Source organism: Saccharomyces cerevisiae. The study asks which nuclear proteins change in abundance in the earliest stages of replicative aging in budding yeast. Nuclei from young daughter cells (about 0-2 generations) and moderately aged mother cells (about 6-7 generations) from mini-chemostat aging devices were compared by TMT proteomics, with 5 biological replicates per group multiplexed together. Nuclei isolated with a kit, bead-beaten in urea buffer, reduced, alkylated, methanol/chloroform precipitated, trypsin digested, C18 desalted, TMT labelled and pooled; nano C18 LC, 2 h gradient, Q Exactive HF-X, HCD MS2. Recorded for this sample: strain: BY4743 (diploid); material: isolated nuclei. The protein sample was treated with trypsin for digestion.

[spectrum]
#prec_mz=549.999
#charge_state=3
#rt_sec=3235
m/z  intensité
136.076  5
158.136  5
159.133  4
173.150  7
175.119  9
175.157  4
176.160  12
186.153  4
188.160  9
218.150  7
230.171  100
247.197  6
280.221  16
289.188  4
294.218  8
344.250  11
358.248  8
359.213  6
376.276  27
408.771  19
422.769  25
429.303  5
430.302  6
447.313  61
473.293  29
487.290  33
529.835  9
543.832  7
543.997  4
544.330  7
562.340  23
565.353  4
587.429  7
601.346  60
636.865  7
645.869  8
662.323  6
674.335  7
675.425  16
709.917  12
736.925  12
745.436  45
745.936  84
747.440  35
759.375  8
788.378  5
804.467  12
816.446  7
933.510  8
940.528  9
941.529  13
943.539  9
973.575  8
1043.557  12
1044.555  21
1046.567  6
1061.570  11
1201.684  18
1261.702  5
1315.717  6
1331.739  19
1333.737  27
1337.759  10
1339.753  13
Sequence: (+229.16)-K(+229.16)QEELDAK(+229.16) (0.99)
Chemical formula: C64[13C]12H129N14[15N]3O22
Matched intensity: 46%
Backbone bonds with an ion: 7 of 7
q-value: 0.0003
Species: Saccharomyces cerevisiae
Measured neutral mass: 1646.975 Da
Explained peaks: 230.17 intact tag, 294.22 b1++, 358.25 b2++, 376.28 y1, 422.77 b3++, 429.30 y2-H2O, 447.31 y2, 487.29 b4++, 543.83 b5++, 544.00 p-H2O+++, 544.33 p-NH3+++, 562.34 y3, 587.43 b1, 601.35 b6++, 636.87 b7++, 675.43 y4, 804.47 y5, 933.51 y6, 973.58 b4, 1043.56 y7-H2O, 1061.57 y7, 1201.68 b6